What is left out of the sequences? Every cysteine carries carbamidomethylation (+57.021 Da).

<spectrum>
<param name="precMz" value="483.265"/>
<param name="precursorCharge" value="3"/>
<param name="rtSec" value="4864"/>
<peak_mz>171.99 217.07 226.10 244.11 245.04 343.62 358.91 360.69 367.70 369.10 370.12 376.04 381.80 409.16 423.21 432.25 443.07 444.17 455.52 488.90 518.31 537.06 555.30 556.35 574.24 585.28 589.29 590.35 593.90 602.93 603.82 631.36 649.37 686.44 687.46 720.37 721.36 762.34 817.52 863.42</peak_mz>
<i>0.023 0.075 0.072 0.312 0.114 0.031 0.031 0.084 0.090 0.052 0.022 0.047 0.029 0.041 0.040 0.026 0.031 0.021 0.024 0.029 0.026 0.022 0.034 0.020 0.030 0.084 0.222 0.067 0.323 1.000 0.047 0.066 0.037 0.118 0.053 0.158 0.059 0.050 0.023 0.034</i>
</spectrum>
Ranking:
- PKYEIMTILDPK: 99%
Theoretical neutral mass: 1446.7792 Da | Bonds covered: 6 of 11 | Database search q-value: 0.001 | Observed mass: 1446.773 Da
Fragment assignments: 244.11: y2, 343.62: y6++, 381.80: b6++, 409.16: y7++, 423.21: b7-H2O++, 432.25: b7++, 488.90: b8++, 518.31: b4, 585.28: y5, 593.90: b10-H2O++, 602.93: b10++, 631.36: b5, 686.44: y6, 687.46: y6 isotope, 762.34: b6, 817.52: y7, 863.42: b7

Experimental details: Organisms in this study: Mesomycoplasma hyopneumoniae 232 and Mycoplasma feriruminatoris. The sample: strain: 232; material: cells; medium: Hayflick medium without glucose with 0.5% sodium pyruvate; time: 48 h growth. The digest was prepared with trypsin. MS2 spectra: CID, acquired on LTQ Orbitrap Velos. Fragments were measured at unit resolution, so match them within 0.5 m/z.